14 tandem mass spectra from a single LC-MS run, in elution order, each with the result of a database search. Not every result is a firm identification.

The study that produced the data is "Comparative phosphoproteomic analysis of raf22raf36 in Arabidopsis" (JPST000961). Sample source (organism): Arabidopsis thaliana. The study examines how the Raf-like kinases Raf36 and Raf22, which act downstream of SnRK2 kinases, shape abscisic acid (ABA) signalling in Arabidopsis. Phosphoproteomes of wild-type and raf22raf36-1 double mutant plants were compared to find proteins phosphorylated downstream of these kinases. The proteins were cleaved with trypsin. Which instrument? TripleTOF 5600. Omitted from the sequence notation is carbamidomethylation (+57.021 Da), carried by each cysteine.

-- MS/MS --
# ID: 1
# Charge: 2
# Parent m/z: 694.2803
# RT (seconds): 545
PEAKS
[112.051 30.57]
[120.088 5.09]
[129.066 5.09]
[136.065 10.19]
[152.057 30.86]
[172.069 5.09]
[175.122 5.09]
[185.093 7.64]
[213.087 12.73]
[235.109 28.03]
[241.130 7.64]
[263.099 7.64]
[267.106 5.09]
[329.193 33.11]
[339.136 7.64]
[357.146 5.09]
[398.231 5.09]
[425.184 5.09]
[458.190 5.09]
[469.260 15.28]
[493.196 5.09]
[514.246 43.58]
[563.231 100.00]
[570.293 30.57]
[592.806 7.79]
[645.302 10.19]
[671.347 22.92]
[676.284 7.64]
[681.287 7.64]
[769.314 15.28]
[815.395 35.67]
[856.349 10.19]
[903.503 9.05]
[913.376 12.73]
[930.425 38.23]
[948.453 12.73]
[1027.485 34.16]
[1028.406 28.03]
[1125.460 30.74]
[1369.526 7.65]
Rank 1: DFPDGSTTAS[+79.9663]PGR
P(correct): 0.98
Other possibilities: -
Calculated mass: 1386.5453 Da
Intensity explained: 75%
Observed mass: 1386.546 Da
Order not fixed by the main ion series: D1-F2, T7-S10, P11-G12
Peak annotations:
175.122  y1
185.093  int PD-CO
213.087  int PD
235.109  a2
263.099  b2
329.193  y3
458.190  int PDGST
469.260  y5-H3PO4
514.246  y11-H3PO4²⁺
563.231  y11²⁺
570.293  y6-H3PO4
645.302  p-H3PO4²⁺
671.347  y7-H3PO4
769.314  y7
815.395  y9-H3PO4
856.349  y8
913.376  y9
930.425  y10-H3PO4
1027.485  y11-H3PO4
1028.406  y10
1125.460  y11

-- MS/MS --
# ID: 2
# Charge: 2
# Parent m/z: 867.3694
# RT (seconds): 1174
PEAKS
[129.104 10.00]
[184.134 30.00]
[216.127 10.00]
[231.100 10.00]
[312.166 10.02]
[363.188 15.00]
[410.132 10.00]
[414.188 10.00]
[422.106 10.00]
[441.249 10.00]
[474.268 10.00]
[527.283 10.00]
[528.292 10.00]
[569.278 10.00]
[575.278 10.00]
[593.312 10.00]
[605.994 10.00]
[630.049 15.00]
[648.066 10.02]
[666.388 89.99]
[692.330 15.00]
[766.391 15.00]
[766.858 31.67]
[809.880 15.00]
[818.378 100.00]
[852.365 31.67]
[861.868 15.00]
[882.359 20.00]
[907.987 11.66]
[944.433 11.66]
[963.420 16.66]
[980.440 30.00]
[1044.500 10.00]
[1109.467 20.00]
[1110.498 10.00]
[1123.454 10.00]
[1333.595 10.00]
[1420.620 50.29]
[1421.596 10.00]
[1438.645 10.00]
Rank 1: S[+79.9663]KSELEQCVTEESK
P(correct): 0.55
Other possibilities: SKS[+79.9663]ELEQCVTEESK - 0.35
The peaks do not settle the modification site.
Observed mass: 1732.724 Da
Peak annotations for the first candidate:
231.100  int TE
363.188  y3
527.283  b5-H3PO4
575.278  y5-H2O
818.378  p-H3PO4²⁺
852.365  y7
882.359  b7
963.420  y8-NH3
980.440  y8
1109.467  y9
1123.454  b9-H2O
1333.595  y11-H2O
1420.620  y12-H2O
1421.596  y12-NH3
1438.645  y12

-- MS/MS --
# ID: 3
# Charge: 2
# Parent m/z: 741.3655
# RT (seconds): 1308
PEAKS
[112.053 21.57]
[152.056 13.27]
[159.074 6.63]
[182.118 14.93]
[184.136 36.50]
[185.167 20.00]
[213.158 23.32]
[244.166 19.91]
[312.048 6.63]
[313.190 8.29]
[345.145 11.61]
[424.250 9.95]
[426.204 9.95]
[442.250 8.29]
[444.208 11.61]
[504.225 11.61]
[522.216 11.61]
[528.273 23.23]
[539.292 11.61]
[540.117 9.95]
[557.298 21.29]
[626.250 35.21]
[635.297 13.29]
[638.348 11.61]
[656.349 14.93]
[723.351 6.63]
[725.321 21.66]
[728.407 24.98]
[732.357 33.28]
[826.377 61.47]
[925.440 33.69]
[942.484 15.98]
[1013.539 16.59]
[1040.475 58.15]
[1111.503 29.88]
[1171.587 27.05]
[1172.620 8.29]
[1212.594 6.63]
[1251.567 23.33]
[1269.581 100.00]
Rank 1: IVGTADVTVSQS[+79.9663]PK
P(correct): 0.98
Other possibilities: -
Calculated mass: 1480.7174 Da
Intensity explained: 77%
Observed mass: 1480.716 Da
Order not fixed by the main ion series: I1-V2, G3-T4, S10-S12, P13-K14
Peak annotations:
185.167  a2
213.158  b2
244.166  y2
313.190  y3-H3PO4
424.250  b5-H2O
528.273  y5-H3PO4
539.292  b6-H2O
557.298  b6
626.250  y5
635.297  y12²⁺
638.348  b7-H2O
656.349  b7
725.321  y6
728.407  y7-H3PO4
732.357  p-H2O²⁺
826.377  y7
925.440  y8
942.484  y9-H3PO4
1013.539  y10-H3PO4
1040.475  y9
1111.503  y10
1171.587  y12-H3PO4
1251.567  y12-H2O
1269.581  y12

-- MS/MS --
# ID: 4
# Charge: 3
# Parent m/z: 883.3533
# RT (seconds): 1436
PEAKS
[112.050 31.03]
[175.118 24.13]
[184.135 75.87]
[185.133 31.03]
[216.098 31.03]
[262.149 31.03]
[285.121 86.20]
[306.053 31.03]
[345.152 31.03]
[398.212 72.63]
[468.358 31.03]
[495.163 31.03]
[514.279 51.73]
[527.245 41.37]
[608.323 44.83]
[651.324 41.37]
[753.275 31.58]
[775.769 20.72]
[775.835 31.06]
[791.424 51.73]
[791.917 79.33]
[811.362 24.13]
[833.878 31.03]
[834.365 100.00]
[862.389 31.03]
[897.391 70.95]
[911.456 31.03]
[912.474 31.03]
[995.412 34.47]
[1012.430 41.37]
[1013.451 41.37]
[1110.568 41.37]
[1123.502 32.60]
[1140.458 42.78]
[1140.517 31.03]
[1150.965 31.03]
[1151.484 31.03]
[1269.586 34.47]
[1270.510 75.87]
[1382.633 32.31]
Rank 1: M[+15.9949]EAM[+15.9949]SYEPETNAPSS[+79.9663]PYHPAGNR
P(correct): 0.45
Other possibilities: M[+15.9949]EAM[+15.9949]SYEPETNAPS[+79.9663]SPYHPAGNR - 0.30; M[+15.9949]EAM[+15.9949]SY[+79.9663]EPETNAPSSPYHPAGNR - 0.10
The peaks do not settle the modification site.
Observed mass: 2647.038 Da
Peak annotations for the first candidate:
175.118  y1
495.163  b4
514.279  y5
651.324  y6
911.456  y8
1150.965  y20²⁺

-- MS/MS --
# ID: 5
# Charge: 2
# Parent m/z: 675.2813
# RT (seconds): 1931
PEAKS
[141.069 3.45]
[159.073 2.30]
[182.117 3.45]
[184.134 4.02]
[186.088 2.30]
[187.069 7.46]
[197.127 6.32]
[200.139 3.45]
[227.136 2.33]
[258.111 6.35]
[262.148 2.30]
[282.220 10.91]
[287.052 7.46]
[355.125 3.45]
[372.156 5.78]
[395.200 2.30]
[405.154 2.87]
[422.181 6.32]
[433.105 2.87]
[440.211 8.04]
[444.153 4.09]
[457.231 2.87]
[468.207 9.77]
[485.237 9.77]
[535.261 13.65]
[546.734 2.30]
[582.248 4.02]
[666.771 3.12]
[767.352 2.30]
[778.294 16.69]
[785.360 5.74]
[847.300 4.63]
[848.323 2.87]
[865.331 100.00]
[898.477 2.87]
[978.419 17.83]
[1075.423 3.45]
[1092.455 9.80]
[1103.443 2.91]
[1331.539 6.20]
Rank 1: GEANISY[+79.9663]ICSR
P(correct): 0.99
Other possibilities: -
Calculated mass: 1348.5483 Da
Intensity explained: 74%
Observed mass: 1348.548 Da
Order not fixed by the main ion series: G1-E2, S10-R11
Peak annotations:
186.088  int AN
187.069  b2
258.111  b3
262.148  y2
355.125  b4-NH3
372.156  b4
405.154  y3-NH3
422.181  y3
444.153  int ISY[+79.9663]
468.207  b5-NH3
485.237  b5
535.261  y4
546.734  y8²⁺
582.248  y9²⁺
666.771  p-NH3²⁺
778.294  y5
847.300  y6-H2O
865.331  y6
978.419  y7
1075.423  y8-NH3
1092.455  y8

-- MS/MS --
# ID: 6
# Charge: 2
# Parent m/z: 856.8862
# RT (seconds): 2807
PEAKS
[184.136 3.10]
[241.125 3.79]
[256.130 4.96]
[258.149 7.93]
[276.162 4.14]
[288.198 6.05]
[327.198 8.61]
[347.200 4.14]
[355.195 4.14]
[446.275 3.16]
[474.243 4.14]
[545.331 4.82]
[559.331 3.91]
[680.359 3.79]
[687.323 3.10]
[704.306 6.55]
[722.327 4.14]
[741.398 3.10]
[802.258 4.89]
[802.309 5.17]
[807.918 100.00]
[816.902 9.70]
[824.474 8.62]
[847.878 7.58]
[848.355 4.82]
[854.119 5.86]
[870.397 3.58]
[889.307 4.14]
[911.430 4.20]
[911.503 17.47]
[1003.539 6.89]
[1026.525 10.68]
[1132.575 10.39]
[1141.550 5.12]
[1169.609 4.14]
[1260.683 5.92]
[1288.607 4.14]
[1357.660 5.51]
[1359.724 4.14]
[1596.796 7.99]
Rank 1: TRS[+79.9663]FDDSPPAAAELR
P(correct): 0.80
Other possibilities: T[+79.9663]RSFDDSPPAAAELR - 0.20
The peaks do not settle the modification site.
Observed mass: 1711.758 Da
Peak annotations for the first candidate:
241.125  b2-NH3
288.198  y2
474.243  b4-H3PO4
559.331  y5
704.306  b6-H3PO4
824.474  y8
847.878  p-H2O²⁺
889.307  b7
911.503  y9
1026.525  y10
1141.550  y11
1288.607  y12
1357.660  y13-H3PO4

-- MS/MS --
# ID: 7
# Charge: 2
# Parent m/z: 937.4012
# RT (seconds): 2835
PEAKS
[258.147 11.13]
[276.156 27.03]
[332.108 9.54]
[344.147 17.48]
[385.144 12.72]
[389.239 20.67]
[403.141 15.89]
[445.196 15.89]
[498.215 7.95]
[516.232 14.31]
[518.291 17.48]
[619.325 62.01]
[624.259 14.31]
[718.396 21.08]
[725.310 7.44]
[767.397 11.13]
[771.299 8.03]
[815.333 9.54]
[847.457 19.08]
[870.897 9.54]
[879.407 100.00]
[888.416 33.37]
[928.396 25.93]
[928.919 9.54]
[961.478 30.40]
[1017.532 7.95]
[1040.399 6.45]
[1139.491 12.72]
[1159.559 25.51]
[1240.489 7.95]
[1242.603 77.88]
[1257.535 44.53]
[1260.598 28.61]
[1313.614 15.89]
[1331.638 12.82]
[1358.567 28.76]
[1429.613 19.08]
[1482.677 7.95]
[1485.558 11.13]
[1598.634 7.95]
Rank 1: IDDTATS[+79.9663]ENEVTEIEK
P(correct): 0.98
Other possibilities: -
Calculated mass: 1872.7878 Da
Intensity explained: 63%
Observed mass: 1872.788 Da
Order not fixed by the main ion series: I1-D3, S7-E8, E15-K16
Peak annotations:
258.147  y2-H2O
276.156  y2
332.108  int DDT
344.147  b3
389.239  y3
445.196  b4
498.215  b5-H2O
516.232  b5
518.291  y4
619.325  y5
718.396  y6
815.333  b8-H3PO4
847.457  y7
888.416  p-H3PO4²⁺
928.396  p-H2O²⁺
961.478  y8
1159.559  y10-H3PO4
1240.489  y10-NH3
1257.535  y10
1260.598  y11-H3PO4
1331.638  y12-H3PO4
1358.567  y11
1429.613  y12
1485.558  b13
1598.634  b14

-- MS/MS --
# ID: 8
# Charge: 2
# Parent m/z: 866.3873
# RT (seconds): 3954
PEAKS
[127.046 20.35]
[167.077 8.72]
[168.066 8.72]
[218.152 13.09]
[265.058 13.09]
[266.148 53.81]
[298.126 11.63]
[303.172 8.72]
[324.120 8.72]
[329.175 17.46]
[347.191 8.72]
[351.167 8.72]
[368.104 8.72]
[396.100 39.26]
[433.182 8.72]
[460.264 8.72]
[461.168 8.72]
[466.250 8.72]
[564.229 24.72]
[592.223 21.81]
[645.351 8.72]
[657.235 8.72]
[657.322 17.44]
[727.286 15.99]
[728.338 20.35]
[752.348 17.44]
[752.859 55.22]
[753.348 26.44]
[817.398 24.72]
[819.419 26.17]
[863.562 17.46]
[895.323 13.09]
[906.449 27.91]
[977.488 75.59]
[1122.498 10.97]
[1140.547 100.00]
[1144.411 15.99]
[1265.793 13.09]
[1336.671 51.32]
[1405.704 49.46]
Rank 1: MPS[+79.9663]PVYASSSNALEAK
P(correct): 0.99
Other possibilities: -
Calculated mass: 1730.7587 Da
Intensity explained: 57%
Observed mass: 1730.760 Da
Order not fixed by the main ion series: M1-P2, P4-V5, N11-L13, A15-K16
Peak annotations:
218.152  y2
265.058  int PS[+79.9663]
298.126  b3-H3PO4
347.191  y3
368.104  a3
396.100  b3
592.223  b5
645.351  y6
728.338  b7-H3PO4
752.348  y14²⁺
817.398  p-H3PO4²⁺
819.419  y8
906.449  y9
977.488  y10
1140.547  y11
1336.671  y13
1405.704  y14-H3PO4

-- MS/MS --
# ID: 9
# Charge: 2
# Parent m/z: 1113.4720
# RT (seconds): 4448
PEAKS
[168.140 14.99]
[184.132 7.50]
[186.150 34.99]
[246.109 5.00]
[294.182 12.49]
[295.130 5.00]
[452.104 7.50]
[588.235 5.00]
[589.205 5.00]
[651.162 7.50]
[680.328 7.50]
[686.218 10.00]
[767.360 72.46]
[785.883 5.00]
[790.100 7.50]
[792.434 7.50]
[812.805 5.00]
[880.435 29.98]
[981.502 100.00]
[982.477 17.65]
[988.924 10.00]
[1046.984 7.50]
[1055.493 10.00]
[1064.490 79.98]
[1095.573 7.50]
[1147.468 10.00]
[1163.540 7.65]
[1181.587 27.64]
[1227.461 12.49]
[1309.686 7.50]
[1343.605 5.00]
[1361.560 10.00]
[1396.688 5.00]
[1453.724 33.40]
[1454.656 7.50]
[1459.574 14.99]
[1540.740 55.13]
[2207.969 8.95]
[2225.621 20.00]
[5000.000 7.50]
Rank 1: NSTS[+79.9663]SESGSQSITLSQEEFK
P(correct): 0.35
Other possibilities: NS[+79.9663]TSSESGSQSITLSQEEFK - 0.30; NST[+79.9663]SSESGSQSITLSQEEFK - 0.20; NSTSS[+79.9663]ESGSQSITLSQEEFK - 0.15
The peaks do not settle the modification site.
Observed mass: 2224.929 Da
Peak annotations for the first candidate:
294.182  y2
588.235  b6-H3PO4
680.328  y5
767.360  y6
880.435  y7
981.502  y8
1064.490  p-H3PO4²⁺
1147.468  b12-H3PO4
1181.587  y10
1227.461  b12-H2O
1309.686  y11
1396.688  y12
1453.724  y13
1459.574  b14
1540.740  y14

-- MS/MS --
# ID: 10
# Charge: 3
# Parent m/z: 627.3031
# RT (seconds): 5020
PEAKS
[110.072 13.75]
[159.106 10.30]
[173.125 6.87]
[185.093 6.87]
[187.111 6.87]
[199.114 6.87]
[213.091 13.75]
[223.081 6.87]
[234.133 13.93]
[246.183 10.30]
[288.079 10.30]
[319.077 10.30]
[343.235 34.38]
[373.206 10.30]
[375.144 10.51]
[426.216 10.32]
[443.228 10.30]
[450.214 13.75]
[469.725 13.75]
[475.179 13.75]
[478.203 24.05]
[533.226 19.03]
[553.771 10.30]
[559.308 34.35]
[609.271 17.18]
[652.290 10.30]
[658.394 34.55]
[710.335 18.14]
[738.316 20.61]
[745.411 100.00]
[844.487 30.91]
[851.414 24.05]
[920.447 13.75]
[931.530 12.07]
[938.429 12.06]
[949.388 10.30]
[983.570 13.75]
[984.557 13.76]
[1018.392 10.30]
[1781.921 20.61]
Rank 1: SPSS[+79.9663]HPYLSVSVTDPVK
P(correct): 0.40
Other possibilities: SPS[+79.9663]SHPYLSVSVTDPVK - 0.30; S[+79.9663]PSSHPYLSVSVTDPVK - 0.15
The peaks do not settle the modification site.
Observed mass: 1878.887 Da
Peak annotations for the first candidate:
110.072  imm H
185.093  b2
187.111  int SV
246.183  y2
343.235  y3
373.206  y7²⁺
469.725  b9-H3PO4²⁺
478.203  b5-H3PO4
559.308  y5
652.290  b12-H2O²⁺
738.316  b7-H3PO4
745.411  y7
844.487  y8
851.414  b8-H3PO4
938.429  b9-H3PO4
949.388  b8

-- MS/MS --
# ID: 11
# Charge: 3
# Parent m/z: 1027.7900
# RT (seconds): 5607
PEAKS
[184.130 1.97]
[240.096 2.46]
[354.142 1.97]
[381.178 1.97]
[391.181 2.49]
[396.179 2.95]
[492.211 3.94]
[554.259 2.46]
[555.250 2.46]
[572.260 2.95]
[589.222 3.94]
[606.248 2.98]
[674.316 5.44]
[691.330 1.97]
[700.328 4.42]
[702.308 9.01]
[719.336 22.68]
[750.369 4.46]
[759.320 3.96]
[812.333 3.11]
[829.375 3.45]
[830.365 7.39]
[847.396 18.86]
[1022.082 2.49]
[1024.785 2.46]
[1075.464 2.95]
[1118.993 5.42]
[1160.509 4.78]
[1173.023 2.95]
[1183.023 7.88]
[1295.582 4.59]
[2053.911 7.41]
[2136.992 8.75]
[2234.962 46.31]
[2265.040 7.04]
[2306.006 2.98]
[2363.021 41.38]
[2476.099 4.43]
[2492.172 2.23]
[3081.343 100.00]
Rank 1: FSEQNIGAPPSYEEAVSDSRS[+79.9663]PVYSER
P(correct): 0.70
Other possibilities: FSEQNIGAPPSYEEAVSDS[+79.9663]RSPVYSER - 0.10
The peaks do not settle the modification site.
Observed mass: 3080.348 Da
Peak annotations for the first candidate:
492.211  b4
554.259  y4
589.222  b5-NH3
606.248  b5
702.308  b6-NH3
719.336  b6
750.369  y6
759.320  b7-NH3
829.375  b8-H2O
830.365  b8-NH3
847.396  b8
1160.509  y9
1173.023  y21-H2O²⁺
1295.582  y23²⁺
2136.992  y19-H3PO4
2234.962  y19
2265.040  y21-H3PO4
2306.006  y20
2363.021  y21
2476.099  y22
2492.172  y23-H3PO4
3081.343  p

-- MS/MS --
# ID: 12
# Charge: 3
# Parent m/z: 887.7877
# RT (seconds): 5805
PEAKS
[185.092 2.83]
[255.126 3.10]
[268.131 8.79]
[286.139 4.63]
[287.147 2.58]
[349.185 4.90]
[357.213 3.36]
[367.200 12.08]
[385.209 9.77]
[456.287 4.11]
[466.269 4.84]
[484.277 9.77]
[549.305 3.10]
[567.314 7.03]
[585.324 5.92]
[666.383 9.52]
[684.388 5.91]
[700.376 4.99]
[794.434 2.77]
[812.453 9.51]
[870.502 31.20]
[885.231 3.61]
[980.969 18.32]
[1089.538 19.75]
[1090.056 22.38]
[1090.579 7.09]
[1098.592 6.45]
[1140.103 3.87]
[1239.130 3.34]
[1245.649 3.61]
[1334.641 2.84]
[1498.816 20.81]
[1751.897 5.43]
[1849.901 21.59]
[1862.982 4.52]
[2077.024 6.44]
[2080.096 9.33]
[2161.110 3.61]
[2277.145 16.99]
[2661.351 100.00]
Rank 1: SPTVVTVQPSS[+79.9663]PRFPISTPTAGAQR
P(correct): 0.70
Other possibilities: SPTVVTVQPS[+79.9663]SPRFPISTPTAGAQR - 0.20
The peaks do not settle the modification site.
Observed mass: 2660.341 Da
Peak annotations for the first candidate:
185.092  b2
268.131  b3-H2O
286.139  b3
357.213  a4
367.200  b4-H2O
385.209  b4
466.269  b5-H2O
484.277  b5
567.314  b6-H2O
585.324  b6
666.383  b7-H2O
684.388  b7
700.376  y7
794.434  b8-H2O
812.453  b8
980.969  y18-NH3²⁺
1089.538  y20²⁺
1098.592  y11
1239.130  y23²⁺
1245.649  y12
1498.816  y14
1849.901  y17
2077.024  y19
2080.096  y20-H3PO4
2277.145  y21
2661.351  p

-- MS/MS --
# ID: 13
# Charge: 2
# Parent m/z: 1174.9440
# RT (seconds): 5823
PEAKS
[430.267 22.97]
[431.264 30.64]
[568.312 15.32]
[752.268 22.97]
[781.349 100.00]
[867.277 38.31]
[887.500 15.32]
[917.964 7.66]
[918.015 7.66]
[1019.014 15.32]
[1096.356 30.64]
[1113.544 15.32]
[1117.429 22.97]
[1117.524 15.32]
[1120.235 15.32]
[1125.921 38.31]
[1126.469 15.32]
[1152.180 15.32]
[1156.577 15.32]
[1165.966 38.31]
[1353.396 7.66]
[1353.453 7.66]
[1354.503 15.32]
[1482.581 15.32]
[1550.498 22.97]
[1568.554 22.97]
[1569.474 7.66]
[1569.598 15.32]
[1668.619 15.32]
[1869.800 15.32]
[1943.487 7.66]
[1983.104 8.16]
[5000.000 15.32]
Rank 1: [-17.0265]-QDHSDDADGGDEQSQPSS[+79.9663]PSVK
P(correct): 0.55
Other possibilities: [-17.0265]-QDHSDDADGGDEQSQPS[+79.9663]SPSVK - 0.05
The peaks do not settle the modification site.
Observed mass: 2347.873 Da
Peak annotations for the first candidate:
430.267  y4
781.349  y7
867.277  b8
1096.356  b11
1353.453  b13
1568.554  b15

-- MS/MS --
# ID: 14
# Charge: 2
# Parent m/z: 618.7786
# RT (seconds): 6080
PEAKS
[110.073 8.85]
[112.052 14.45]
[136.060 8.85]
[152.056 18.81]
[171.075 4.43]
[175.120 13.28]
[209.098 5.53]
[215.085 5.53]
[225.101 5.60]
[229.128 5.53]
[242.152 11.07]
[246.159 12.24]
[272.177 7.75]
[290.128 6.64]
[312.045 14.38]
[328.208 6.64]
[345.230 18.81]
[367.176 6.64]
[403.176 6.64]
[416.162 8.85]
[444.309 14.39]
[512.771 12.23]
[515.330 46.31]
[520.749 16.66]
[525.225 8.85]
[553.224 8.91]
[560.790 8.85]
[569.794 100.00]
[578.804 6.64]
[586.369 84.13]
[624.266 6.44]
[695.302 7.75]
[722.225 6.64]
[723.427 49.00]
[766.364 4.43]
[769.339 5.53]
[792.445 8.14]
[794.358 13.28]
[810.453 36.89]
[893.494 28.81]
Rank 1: GGMT[+79.9663]SHAAVVAR
P(correct): 0.70
Other possibilities: GGMTS[+79.9663]HAAVVAR - 0.30
The peaks do not settle the modification site.
Observed mass: 1235.543 Da
Peak annotations for the first candidate:
110.073  imm H
175.120  y1
225.101  int SH
229.128  y2-NH3
242.152  int AAV
246.159  y2
345.230  y3
367.176  int SHAA
416.162  b5-H3PO4
512.771  y10-H3PO4²⁺
515.330  y5
553.224  b6-H3PO4
569.794  p-H3PO4²⁺
586.369  y6
624.266  b7-H3PO4
695.302  b8-H3PO4
722.225  b7
723.427  y7
792.445  y8-H2O
794.358  b9-H3PO4
810.453  y8
893.494  y9-H3PO4